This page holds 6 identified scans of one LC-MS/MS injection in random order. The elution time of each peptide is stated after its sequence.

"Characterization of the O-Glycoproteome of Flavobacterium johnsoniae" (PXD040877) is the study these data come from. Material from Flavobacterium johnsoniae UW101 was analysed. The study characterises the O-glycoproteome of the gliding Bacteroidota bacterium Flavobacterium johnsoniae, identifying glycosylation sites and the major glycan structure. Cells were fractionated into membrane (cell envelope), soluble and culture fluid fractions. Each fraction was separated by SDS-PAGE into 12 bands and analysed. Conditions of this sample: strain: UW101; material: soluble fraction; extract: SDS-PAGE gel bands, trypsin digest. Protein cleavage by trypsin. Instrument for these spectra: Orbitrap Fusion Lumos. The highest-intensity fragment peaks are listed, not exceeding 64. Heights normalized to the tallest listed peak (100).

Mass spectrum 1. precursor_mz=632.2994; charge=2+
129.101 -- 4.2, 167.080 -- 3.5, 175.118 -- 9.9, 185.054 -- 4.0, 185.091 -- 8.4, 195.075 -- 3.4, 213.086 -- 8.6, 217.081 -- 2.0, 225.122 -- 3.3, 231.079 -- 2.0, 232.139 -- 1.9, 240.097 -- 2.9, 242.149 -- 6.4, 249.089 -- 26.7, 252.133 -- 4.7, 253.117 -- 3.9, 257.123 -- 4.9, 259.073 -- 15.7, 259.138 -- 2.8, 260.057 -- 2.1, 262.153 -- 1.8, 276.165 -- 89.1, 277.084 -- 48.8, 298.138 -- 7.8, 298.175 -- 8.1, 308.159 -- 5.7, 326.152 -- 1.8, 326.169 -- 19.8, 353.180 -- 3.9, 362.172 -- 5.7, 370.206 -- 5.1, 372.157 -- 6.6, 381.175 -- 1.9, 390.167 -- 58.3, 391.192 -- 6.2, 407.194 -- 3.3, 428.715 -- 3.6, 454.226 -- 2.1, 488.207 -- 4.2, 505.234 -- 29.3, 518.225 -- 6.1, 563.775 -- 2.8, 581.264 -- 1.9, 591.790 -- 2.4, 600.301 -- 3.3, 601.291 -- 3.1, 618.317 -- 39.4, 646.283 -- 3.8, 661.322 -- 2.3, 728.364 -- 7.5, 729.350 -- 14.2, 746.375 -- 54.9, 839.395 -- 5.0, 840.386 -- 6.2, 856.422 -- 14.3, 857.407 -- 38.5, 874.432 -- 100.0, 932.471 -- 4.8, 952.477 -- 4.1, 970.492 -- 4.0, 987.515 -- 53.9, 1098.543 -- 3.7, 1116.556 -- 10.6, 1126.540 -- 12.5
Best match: M(+15.99)EIQQINDTR
How sure: confident, 99%
Peak identities: 175.118 = y1; 213.086 = b2-CH4SO; 217.081 = int(DT); 242.149 = int(IQ); 249.089 = a2; 257.123 = int(QQ); 259.073 = b2-H2O; 259.138 = y2-NH3; 276.165 = y2; 277.084 = b2; 326.169 = b3-CH4SO; 362.172 = a3; 370.206 = int(IQQ); 372.157 = b3-H2O; 390.167 = b3; 391.192 = y3; 428.715 = y7-H2O^2; 454.226 = b4-CH4SO; 488.207 = y4-NH3; 505.234 = y4; 518.225 = b4; 600.301 = y5-H2O; 601.291 = y5-NH3; 618.317 = y5; 646.283 = b5; 728.364 = y6-H2O; 729.350 = y6-NH3; 746.375 = y6; 856.422 = y7-H2O; 857.407 = y7-NH3; 874.432 = y7; 970.492 = y8-NH3; 987.515 = y8; 1098.543 = y9-H2O; 1116.556 = y9
RT: 23.0 min

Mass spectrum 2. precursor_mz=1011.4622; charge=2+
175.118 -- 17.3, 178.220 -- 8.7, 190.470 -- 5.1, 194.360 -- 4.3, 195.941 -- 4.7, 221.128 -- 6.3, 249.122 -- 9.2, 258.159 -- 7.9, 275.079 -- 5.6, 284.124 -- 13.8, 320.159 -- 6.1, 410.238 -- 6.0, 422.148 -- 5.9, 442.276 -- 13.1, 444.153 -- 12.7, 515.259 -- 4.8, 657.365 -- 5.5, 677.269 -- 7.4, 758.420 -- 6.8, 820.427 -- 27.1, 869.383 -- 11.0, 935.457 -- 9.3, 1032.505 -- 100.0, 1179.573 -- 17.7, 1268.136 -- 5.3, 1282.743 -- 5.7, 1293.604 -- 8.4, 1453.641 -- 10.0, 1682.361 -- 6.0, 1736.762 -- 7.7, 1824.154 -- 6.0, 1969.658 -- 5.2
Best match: VWPGEC(+57.02)NFPDYTNPAVR
How sure: probable, 90%
Peak identities: 175.118 = y1; 258.159 = a2; 275.079 = int(C(+57.02)N); 284.124 = int(PGE); 422.148 = int(C(+57.02)NF); 442.276 = y4; 444.153 = int(PGEC(+57.02)); 657.365 = y6; 820.427 = y7; 935.457 = y8; 1032.505 = y9; 1179.573 = y10; 1293.604 = y11; 1453.641 = y12; 1736.762 = y15
RT: 36.8 min

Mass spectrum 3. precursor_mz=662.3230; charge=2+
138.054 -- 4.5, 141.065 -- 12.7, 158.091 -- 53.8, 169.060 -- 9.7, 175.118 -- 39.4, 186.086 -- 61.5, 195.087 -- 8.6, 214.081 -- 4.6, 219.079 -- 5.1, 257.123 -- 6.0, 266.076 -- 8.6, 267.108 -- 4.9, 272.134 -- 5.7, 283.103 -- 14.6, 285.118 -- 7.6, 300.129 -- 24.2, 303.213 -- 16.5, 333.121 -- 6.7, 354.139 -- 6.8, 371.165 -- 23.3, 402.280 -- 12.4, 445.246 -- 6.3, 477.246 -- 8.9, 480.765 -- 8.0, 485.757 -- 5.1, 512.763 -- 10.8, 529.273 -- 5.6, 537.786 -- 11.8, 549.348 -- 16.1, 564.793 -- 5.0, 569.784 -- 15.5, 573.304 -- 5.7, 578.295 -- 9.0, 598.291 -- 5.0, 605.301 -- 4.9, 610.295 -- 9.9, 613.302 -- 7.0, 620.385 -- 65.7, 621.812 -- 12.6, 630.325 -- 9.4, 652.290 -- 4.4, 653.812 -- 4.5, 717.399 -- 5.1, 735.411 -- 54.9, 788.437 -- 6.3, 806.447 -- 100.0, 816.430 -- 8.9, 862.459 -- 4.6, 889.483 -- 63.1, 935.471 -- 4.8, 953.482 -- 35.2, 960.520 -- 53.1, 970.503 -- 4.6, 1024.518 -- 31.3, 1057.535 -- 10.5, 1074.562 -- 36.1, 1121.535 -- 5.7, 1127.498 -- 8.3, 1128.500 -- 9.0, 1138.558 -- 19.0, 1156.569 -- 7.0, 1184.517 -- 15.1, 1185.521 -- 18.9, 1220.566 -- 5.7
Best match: NANAM(+15.99)ADAFVKR
How sure: confident, 99%
Peak identities: 158.091 = a2; 169.060 = b2-NH3; 175.118 = y1; 186.086 = b2; 219.079 = int(AM(+15.99)); 257.123 = int(ANA); 272.134 = a3; 283.103 = b3-NH3; 300.129 = b3; 303.213 = y2; 333.121 = int(NAM(+15.99)); 354.139 = b4-NH3; 371.165 = b4; 402.280 = y3; 445.246 = y8-CH4SO^2; 477.246 = y8^2; 480.765 = y9-CH4SO^2; 512.763 = y9^2; 537.786 = y10-CH4SO^2; 549.348 = y4; 569.784 = y10^2; 573.304 = y11-CH4SO^2; 605.301 = y11^2; 620.385 = y5; 630.325 = p-CH4SO^2; 653.812 = p-NH3^2; 717.399 = y6-H2O; 735.411 = y6; 788.437 = y7-H2O; 806.447 = y7; 889.483 = y8-CH4SO; 935.471 = y8-H2O; 953.482 = y8; 960.520 = y9-CH4SO; 1024.518 = y9; 1074.562 = y10-CH4SO; 1121.535 = y10-NH3; 1138.558 = y10
RT: 22.2 min

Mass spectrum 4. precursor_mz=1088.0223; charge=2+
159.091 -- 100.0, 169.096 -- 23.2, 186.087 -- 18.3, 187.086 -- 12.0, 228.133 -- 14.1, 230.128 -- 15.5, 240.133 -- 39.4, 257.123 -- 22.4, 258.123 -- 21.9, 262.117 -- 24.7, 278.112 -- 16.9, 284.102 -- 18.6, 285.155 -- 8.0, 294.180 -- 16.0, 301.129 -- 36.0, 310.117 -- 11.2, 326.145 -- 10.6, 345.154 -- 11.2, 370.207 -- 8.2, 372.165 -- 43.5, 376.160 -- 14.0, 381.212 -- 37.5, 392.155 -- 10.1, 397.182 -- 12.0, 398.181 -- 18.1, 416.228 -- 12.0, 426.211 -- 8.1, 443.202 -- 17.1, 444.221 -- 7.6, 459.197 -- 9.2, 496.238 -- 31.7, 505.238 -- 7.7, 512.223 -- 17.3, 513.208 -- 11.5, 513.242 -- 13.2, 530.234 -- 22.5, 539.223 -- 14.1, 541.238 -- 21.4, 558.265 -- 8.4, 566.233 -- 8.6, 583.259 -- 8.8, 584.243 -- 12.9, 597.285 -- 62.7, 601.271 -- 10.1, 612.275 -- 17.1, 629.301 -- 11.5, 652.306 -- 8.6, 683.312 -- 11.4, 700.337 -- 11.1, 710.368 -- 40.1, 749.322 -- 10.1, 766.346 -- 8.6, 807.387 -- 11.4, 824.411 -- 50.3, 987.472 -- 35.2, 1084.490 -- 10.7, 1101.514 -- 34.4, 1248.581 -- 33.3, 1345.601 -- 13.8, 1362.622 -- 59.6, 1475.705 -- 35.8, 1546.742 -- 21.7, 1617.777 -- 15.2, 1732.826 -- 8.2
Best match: VSAWNAAINFNYNLTDSFK
How sure: confident, 99%
Peak identities: 159.091 = W immonium; 169.096 = b2-H2O; 186.087 = int(NA); 228.133 = int(IN); 230.128 = int(AW-CO); 240.133 = b3-H2O; 257.123 = int(NAA); 258.123 = int(AW); 262.117 = int(NF); 278.112 = int(NY); 294.180 = y2; 301.129 = int(WN); 345.154 = int(SAW); 370.207 = int(NAAI); 372.165 = int(AWN); 376.160 = int(NFN); 381.212 = y3; 392.155 = int(NYN); 416.228 = a4; 426.211 = b4-H2O; 443.202 = int(AWNA); 444.221 = b4; 459.197 = int(SAWN); 496.238 = y4; 505.238 = int(NYNL); 539.223 = int(NFNY); 541.238 = b5-NH3; 558.265 = b5; 597.285 = y5; 612.275 = b6-NH3; 629.301 = b6; 683.312 = b7-NH3; 700.337 = b7; 710.368 = y6; 807.387 = y7-NH3; 824.411 = y7; 987.472 = y8; 1084.490 = y9-NH3; 1101.514 = y9; 1248.581 = y10; 1345.601 = y11-NH3; 1362.622 = y11; 1475.705 = y12; 1546.742 = y13; 1617.777 = y14
RT: 43.4 min

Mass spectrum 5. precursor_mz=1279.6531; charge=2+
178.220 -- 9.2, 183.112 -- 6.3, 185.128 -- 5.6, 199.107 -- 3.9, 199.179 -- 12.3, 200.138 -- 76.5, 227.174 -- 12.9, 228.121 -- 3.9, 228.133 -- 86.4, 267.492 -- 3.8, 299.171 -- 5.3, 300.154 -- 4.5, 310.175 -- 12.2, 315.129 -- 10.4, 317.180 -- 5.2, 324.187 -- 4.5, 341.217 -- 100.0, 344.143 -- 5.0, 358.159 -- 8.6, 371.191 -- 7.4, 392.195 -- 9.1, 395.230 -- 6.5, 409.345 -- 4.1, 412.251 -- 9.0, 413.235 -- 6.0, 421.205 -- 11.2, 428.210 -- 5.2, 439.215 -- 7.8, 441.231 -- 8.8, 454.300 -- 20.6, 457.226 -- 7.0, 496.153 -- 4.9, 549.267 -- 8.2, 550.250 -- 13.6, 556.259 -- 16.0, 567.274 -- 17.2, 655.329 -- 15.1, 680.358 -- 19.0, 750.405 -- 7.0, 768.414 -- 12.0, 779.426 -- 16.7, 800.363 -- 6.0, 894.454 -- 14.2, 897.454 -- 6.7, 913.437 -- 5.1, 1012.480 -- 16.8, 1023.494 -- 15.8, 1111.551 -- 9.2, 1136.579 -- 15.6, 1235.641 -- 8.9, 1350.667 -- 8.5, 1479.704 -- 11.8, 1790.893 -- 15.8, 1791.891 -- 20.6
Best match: NIIIADQPTIEDVIEDVIQEYK
How sure: confident, 99%
Peak identities: 185.128 = int(IA); 199.107 = int(PT); 199.179 = int(II-CO); 200.138 = a2; 227.174 = int(II); 228.133 = b2; 300.154 = int(IAD); 310.175 = y2; 315.129 = int(ADQ); 324.187 = b3-NH3; 341.217 = b3; 344.143 = int(EDV); 358.159 = int(IED); 371.191 = int(IQE); 413.235 = int(IIAD); 421.205 = y3-H2O; 428.210 = int(IADQ); 439.215 = y3; 441.231 = int(PTIE); 454.300 = b4; 457.226 = int(IEDV); 549.267 = y4-H2O; 550.250 = y4-NH3; 556.259 = int(PTIED); 567.274 = y4; 655.329 = int(PTIEDV); 680.358 = y5; 750.405 = b7-H2O; 768.414 = b7; 779.426 = y6; 894.454 = y7; 1023.494 = y8; 1136.579 = y9; 1235.641 = y10; 1350.667 = y11; 1479.704 = y12; 1790.893 = y15; 1791.891 = y15 isotope
RT: 55.4 min

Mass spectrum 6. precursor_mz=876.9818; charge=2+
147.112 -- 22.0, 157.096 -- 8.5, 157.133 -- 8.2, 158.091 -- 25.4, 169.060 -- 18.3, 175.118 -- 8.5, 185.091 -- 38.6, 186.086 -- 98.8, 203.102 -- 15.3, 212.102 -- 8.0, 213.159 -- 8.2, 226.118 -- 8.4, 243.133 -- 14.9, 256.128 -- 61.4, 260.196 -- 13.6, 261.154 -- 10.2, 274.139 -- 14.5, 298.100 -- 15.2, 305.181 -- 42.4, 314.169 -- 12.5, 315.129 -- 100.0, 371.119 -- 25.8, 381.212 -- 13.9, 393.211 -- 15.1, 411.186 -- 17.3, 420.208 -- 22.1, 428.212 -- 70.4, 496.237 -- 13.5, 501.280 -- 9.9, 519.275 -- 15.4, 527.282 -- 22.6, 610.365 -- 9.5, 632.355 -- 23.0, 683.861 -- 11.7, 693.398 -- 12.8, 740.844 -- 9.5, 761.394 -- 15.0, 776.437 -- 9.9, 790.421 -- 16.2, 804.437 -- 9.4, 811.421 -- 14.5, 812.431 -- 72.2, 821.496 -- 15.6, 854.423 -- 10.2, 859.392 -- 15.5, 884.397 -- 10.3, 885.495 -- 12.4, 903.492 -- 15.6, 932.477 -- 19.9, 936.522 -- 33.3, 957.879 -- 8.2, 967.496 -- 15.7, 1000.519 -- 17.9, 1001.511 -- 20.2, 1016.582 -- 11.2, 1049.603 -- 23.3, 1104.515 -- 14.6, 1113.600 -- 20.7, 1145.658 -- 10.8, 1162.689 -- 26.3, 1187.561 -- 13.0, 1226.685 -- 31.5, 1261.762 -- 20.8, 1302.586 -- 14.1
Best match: NAELVIIDKM(+15.99)NHVLK
How sure: confident, 99%
Peak identities: 147.112 = y1; 158.091 = a2; 169.060 = b2-NH3; 186.086 = b2; 260.196 = y2; 298.100 = b3-NH3; 314.169 = int(AEL); 315.129 = b3; 411.186 = b4-NH3; 428.212 = b4; 527.282 = b5; 610.365 = y5; 693.398 = y6-CH4SO; 821.496 = y7-CH4SO; 885.495 = y7; 936.522 = y8-CH4SO; 1000.519 = y8; 1049.603 = y9-CH4SO; 1113.600 = y9; 1162.689 = y10-CH4SO; 1226.685 = y10; 1261.762 = y11-CH4SO
RT: 27.9 min